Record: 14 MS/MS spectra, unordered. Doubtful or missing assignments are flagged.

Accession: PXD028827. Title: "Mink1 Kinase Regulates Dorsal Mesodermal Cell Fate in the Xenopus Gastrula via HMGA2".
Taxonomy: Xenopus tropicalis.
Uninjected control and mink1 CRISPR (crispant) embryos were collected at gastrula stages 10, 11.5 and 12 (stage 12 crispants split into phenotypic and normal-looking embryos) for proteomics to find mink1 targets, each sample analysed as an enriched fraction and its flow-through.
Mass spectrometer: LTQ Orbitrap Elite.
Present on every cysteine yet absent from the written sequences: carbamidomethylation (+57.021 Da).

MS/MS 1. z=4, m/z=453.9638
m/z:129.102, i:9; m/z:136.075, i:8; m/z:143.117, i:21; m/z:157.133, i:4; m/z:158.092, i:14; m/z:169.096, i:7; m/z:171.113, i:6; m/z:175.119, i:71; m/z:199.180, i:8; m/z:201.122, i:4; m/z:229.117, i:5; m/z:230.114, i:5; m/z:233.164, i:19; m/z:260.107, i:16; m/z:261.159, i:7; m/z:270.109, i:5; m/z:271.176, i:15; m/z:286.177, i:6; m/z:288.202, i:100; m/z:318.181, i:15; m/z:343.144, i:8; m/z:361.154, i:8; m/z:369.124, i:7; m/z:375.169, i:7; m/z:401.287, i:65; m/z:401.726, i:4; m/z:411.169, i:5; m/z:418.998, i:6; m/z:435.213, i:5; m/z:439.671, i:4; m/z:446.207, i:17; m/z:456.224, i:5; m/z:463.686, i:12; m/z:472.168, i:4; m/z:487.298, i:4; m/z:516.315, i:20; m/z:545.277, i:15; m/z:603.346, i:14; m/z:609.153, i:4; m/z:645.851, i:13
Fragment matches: none
Hits: no confident match

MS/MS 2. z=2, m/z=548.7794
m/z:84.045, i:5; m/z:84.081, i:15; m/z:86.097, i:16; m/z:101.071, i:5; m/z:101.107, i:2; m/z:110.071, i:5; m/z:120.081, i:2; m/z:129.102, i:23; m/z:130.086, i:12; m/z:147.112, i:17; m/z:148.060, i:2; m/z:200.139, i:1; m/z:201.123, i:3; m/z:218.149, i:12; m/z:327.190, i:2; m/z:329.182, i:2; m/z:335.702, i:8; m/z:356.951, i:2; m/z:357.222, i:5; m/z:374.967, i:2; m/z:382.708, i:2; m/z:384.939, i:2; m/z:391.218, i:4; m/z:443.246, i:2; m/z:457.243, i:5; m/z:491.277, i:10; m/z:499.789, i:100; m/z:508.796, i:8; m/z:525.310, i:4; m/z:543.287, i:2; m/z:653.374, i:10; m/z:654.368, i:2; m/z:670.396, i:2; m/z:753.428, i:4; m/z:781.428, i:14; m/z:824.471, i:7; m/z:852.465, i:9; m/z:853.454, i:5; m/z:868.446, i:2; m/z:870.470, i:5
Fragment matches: none
Hits: none found

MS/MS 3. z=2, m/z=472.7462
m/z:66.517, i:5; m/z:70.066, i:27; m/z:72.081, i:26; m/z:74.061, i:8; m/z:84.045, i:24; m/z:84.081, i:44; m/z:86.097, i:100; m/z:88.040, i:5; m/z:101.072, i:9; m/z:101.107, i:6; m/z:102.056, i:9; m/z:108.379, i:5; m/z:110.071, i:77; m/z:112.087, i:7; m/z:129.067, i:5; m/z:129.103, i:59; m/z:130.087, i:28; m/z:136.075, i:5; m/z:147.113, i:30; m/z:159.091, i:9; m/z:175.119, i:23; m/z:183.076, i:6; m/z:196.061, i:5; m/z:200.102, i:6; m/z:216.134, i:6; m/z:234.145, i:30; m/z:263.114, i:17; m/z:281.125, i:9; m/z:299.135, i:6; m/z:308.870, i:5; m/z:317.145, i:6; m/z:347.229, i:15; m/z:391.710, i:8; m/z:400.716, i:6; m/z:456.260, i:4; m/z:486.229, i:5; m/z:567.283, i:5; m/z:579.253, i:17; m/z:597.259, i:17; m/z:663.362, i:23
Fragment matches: none
Hits: unidentified

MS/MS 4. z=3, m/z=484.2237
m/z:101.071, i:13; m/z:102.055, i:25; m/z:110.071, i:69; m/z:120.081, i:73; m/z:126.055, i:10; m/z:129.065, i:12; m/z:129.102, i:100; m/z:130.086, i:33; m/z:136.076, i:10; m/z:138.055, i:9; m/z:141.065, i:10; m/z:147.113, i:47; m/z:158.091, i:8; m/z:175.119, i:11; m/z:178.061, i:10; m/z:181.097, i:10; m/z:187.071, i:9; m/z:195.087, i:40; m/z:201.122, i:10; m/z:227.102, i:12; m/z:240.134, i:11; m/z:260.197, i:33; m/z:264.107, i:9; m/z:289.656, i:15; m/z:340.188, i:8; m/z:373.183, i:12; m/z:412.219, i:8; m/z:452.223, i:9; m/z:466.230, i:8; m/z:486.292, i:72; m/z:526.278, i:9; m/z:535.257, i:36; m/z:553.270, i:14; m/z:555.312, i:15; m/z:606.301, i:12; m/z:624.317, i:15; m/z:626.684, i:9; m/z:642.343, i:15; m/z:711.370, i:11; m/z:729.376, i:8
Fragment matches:
immonium E	102.055
immonium H	110.071
y1-H2O	129.102
y1-NH3	130.086
y1	147.113
b2	195.087
int(SL)	201.122
int(PE)	227.102
y2	260.197
b3-H2O	264.107
int(PEL)	340.188
b5	452.223
y4	486.292
b6-H2O	535.257
b6	553.270
y5-H3PO4	555.312
b7-H2O	606.301
b7	624.317
y6-H3PO4	642.343
y7-H3PO4	729.376
Hits:
  GHSLGTASSS(+79.97)PELK (confidence 0.90)
  GHSLGTASS(+79.97)SPELK (confidence 0.05)
Same sequence; the site is what is uncertain.
Elemental formula: C57H96N17O25P
Calculated mass: 1449.6501 Da
Mass error: -0.6 ppm
Bond coverage: 7 of 13

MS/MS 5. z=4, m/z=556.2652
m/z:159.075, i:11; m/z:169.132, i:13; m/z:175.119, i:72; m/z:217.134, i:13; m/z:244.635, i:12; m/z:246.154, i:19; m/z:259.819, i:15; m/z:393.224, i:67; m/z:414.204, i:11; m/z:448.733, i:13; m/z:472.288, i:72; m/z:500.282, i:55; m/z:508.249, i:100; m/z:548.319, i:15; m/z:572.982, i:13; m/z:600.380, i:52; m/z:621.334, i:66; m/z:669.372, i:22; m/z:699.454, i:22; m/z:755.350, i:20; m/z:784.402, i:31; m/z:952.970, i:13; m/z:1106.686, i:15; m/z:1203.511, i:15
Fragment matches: none
Hits: unknown

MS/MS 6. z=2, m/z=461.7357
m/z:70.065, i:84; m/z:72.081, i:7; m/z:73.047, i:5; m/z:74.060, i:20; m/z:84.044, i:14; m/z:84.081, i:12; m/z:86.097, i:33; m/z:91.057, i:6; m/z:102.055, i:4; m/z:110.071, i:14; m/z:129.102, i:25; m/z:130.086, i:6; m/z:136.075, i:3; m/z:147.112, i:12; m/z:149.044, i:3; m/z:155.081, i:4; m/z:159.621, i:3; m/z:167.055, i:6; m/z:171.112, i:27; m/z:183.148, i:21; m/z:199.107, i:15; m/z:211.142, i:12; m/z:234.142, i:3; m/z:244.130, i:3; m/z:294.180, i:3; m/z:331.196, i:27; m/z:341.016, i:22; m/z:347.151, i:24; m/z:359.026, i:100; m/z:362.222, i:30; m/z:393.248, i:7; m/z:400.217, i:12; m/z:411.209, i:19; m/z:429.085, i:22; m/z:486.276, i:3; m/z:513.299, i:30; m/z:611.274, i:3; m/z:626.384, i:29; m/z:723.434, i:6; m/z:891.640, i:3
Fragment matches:
immonium P	70.065
a1	74.060
immonium K-NH3	84.081
immonium L/I	86.097
y1-H2O	129.102
y1-NH3	130.086
y1	147.112
a2	171.112
int(PL-CO)	183.148
b2	199.107
int(PL)	211.142
y2	234.142
b3-H2O	294.180
y3	331.196
y7-H3PO4(2+)	362.222
y4-H3PO4	400.217
y7(2+)	411.209
y5-H3PO4	513.299
y5	611.274
y6-H3PO4	626.384
y7-H3PO4	723.434
Hits:
  TPLLS(+79.97)PSK (confidence 0.99)
Elemental formula: C38H68N9O15P
Calculated mass: 921.4572 Da
Mass error: -0.4 ppm
Bond coverage: 6 of 7

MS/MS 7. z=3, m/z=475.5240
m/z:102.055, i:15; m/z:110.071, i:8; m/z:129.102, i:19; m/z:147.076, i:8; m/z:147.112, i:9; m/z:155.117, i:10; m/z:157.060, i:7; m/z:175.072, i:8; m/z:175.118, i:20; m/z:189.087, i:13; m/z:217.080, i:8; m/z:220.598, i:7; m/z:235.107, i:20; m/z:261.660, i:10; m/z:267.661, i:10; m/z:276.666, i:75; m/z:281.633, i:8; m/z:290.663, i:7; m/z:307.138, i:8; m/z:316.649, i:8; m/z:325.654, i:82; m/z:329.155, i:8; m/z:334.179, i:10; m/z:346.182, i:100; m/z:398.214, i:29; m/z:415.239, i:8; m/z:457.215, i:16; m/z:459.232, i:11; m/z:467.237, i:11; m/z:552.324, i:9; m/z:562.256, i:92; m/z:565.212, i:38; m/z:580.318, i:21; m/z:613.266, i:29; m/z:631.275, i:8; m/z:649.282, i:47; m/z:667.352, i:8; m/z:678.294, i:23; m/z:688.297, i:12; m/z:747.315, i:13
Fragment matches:
immonium E	102.055
int(SS-CO)	147.076
int(SS-H2O)	157.060
int(SS)	175.072
y1	175.118
int(SE-CO)	189.087
int(SE)	217.080
y5(2+)	281.633
y3-NH3	329.155
y3	346.182
b4-H3PO4	398.214
y4-H2O	457.215
y5	562.256
b5-H3PO4	565.212
y6-H2O	631.275
y6	649.282
b6-H3PO4	678.294
Hits:
  S(+79.97)RTAS(+79.97)LSSEGNR (confidence 0.70)
  SRT(+79.97)AS(+79.97)LSSEGNR (confidence 0.25)
Same sequence; the site is what is uncertain.

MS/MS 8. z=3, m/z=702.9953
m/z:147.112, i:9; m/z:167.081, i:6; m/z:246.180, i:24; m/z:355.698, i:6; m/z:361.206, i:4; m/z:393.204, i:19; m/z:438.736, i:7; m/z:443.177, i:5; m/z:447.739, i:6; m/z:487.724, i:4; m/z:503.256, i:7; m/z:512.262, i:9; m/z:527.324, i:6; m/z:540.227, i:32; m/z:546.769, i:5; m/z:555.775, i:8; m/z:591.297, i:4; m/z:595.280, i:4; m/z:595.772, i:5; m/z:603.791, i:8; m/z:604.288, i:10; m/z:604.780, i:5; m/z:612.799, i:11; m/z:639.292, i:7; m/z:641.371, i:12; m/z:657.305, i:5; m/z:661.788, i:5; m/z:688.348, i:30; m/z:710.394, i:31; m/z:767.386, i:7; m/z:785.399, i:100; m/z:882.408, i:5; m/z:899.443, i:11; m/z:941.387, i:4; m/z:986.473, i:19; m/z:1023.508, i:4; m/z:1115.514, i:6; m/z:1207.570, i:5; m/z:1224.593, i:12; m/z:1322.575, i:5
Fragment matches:
y1	147.112
y2	246.180
b6-H3PO4(2+)	355.698
y3	361.206
y7(2+)	393.204
int(PTED)	443.177
b8-H3PO4(2+)	447.739
b8-H2O(2+)	487.724
b9-H3PO4(2+)	512.262
b4	527.324
int(PPTED)	540.227
b10-H3PO4(2+)	555.775
y5	591.297
b11-H3PO4(2+)	612.799
int(PPTEDV)	639.292
b5	641.371
b11(2+)	661.788
y6	688.348
b6-H3PO4	710.394
y7-H2O	767.386
y7	785.399
y8-NH3	882.408
y8	899.443
y9	986.473
b9-H3PO4	1023.508
y10	1115.514
b11-H3PO4	1224.593
b11	1322.575
Hits:
  RKLENS(+79.97)PSESNPPTEDVK (confidence 0.98)
Elemental formula: C84H140N25O36P
Calculated mass: 2105.9630 Da
Mass error: +0.5 ppm
Bond coverage: 11 of 17

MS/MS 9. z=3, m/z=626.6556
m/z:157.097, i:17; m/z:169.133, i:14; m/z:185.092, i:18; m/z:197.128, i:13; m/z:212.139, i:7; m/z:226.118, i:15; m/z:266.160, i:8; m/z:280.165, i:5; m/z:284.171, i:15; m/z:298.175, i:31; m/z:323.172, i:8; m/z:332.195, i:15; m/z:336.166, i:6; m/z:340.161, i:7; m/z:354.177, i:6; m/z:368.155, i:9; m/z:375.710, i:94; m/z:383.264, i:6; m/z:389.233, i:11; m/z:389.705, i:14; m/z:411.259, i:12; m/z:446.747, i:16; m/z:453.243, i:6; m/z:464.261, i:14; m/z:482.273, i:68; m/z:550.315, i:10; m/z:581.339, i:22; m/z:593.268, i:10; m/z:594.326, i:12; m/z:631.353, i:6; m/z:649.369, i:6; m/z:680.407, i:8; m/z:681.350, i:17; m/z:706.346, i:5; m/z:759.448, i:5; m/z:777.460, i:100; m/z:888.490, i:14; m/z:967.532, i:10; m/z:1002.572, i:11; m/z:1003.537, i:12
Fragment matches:
a2	157.097
int(PV-CO)	169.133
b2	185.092
int(PV)	197.128
int(PQ)	226.118
y2-H2O	266.160
b3-H2O	280.165
y2	284.171
b3	298.175
int(PPQ)	323.172
y6-NH3(2+)	332.195
int(PTH)	336.166
a4	383.264
y7(2+)	389.233
b4	411.259
y4-H2O	464.261
y4	482.273
y10(2+)	550.315
y5	581.339
b7-H2O	594.326
int(PVVPTH)	631.353
y6	680.407
b8-H3PO4	681.350
y7-H2O	759.448
y7	777.460
y8-NH3	888.490
y9	1002.572
Hits:
  SPLLSGGS(+79.97)PPQPVVPTHK (confidence 0.80)
  SPLLS(+79.97)GGSPPQPVVPTHK (confidence 0.15)
Same sequence; the site is what is uncertain.

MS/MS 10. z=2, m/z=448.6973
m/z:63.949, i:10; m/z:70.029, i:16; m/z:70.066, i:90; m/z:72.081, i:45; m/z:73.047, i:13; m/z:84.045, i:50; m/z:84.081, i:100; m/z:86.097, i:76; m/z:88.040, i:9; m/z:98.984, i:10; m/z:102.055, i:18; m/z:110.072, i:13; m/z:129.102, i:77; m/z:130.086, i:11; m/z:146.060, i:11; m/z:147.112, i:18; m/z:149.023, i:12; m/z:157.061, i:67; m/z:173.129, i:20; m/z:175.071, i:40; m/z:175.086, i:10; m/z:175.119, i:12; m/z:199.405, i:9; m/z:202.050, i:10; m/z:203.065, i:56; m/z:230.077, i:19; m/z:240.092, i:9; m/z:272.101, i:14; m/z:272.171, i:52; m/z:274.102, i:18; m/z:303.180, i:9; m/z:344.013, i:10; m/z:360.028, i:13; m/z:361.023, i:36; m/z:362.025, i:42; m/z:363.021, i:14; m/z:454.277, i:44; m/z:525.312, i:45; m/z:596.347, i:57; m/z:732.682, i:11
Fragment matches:
immonium P	70.066
immonium L/I	86.097
immonium D	88.040
a2	175.071
y1	175.119
b2	203.065
y2	272.171
b3	274.102
y4-H3PO4	454.277
y5-H3PO4	525.312
y6-H3PO4	596.347
Hits:
  SDAALS(+79.97)PR (confidence 0.99)
Elemental formula: C33H58N11O16P
Calculated mass: 895.3801 Da
Mass error: -0.0 ppm
Bond coverage: 4 of 7

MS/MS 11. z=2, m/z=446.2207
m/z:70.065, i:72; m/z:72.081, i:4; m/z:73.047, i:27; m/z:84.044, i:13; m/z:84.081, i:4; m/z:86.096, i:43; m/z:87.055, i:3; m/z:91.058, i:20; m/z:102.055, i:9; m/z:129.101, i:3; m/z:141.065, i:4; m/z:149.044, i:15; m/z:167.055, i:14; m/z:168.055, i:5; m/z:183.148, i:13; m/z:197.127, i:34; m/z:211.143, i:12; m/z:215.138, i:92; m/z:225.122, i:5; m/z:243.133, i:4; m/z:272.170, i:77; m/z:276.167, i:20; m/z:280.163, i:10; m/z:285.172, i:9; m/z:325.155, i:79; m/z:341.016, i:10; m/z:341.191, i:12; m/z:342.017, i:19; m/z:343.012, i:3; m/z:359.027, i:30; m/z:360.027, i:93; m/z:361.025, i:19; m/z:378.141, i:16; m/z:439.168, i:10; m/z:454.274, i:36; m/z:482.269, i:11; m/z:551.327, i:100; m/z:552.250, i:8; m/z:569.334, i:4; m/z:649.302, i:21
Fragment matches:
immonium P	70.065
immonium E-H2O	84.044
immonium L/I	86.096
immonium E	102.055
int(PL-CO)	183.148
int(PL)	211.143
a2	215.138
b2-H2O	225.122
b2	243.133
y2	272.170
y5-H3PO4(2+)	276.167
y5(2+)	325.155
y3-H3PO4	341.191
int(PLS(+79.97))	378.141
y3	439.168
y4-H3PO4	454.274
y5-H3PO4	551.327
y4	552.250
y5	649.302
Hits:
  LEPLS(+79.97)PR (confidence 0.99)
Elemental formula: C36H63N10O14P
Calculated mass: 890.4263 Da
Mass error: +0.6 ppm
Bond coverage: 4 of 6

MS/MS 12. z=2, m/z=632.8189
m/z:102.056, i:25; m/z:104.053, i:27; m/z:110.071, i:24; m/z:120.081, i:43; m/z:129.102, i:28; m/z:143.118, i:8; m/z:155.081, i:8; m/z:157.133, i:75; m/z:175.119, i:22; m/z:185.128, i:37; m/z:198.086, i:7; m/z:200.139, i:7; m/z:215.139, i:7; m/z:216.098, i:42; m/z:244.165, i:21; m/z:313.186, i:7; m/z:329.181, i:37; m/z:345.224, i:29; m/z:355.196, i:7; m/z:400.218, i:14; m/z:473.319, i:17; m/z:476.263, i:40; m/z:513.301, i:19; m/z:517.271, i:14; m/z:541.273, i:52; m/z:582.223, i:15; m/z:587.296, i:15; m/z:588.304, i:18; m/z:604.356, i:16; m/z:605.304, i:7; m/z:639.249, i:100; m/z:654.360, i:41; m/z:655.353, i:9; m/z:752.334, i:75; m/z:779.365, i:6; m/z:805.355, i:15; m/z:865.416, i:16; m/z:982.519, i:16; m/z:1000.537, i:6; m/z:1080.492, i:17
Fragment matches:
y1-H2O	129.102
a2	157.133
b2	185.128
int(TN-H2O)	198.086
int(IT)	215.139
int(TN)	216.098
y2	244.165
y3-H3PO4	313.186
int(ITN)	329.181
b4	400.218
b5	513.301
y6-H3PO4	541.273
y5	582.223
y6	639.249
y7-H3PO4	654.360
y7-H3PO4 isotope	655.353
y7	752.334
y8	865.416
y10-H3PO4	982.519
Hits:
  AITNLLGGNS(+79.97)PK (confidence 0.99)
Elemental formula: C51H90N15O20P
Calculated mass: 1263.6224 Da
Mass error: +0.7 ppm
Bond coverage: 6 of 11

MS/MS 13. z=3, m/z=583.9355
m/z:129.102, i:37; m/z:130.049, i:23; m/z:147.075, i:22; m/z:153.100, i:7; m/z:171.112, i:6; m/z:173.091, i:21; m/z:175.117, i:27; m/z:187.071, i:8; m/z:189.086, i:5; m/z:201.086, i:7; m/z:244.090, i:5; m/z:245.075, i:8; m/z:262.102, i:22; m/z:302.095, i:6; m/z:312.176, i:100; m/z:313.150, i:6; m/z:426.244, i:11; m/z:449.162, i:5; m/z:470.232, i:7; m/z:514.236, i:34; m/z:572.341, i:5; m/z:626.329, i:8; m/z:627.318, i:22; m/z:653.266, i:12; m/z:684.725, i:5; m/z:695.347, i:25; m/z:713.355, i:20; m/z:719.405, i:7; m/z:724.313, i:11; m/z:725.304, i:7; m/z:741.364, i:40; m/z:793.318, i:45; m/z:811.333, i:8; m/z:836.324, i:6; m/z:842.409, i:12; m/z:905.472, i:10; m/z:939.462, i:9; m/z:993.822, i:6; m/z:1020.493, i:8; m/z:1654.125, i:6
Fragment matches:
int(EA-CO)	173.091
y1	175.117
int(EA)	201.086
y2	312.176
int(PTN)	313.150
b4-H3PO4	426.244
y8(2+)	470.232
y4	514.236
b6-H3PO4	626.329
y5	627.318
b5	653.266
b7-H3PO4	713.355
b6	724.313
y6	741.364
b7-H2O	793.318
b7	811.333
y7	842.409
y8	939.462
Hits:
  SRS(+79.97)IEASPTNLSDHR (confidence 0.55)
  S(+79.97)RSIEASPTNLSDHR (confidence 0.45)
Same sequence; the site is what is uncertain.

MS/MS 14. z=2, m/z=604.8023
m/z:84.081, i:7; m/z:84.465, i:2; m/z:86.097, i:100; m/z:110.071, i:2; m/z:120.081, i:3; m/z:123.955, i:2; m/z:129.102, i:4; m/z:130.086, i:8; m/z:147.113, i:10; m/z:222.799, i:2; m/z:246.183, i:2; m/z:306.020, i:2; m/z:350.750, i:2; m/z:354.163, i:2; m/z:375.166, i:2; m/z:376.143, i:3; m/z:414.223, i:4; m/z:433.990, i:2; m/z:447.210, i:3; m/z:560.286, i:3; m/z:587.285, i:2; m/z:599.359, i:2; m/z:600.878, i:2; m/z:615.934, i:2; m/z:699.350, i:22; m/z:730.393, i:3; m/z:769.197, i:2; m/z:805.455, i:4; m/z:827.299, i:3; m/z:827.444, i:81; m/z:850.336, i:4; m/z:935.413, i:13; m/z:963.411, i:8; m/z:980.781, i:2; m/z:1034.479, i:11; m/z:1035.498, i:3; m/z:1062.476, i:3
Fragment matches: none
Hits: not identified